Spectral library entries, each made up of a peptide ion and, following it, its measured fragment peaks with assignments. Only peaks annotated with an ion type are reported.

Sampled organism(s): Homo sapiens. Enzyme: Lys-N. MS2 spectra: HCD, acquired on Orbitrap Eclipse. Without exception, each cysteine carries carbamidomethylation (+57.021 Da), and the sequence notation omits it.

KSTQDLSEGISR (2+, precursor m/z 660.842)
m/z=1192.579 | ab=100 | ion=y11
m/z=1105.561 | ab=62 | ion=y10
m/z=876.445 | ab=50 | ion=y8
m/z=761.416 | ab=49 | ion=y7
m/z=651.839 | ab=43 | ion=p-18(2+)
m/z=1004.488 | ab=34 | ion=y9
m/z=432.258 | ab=33 | ion=y4
Conf.: secure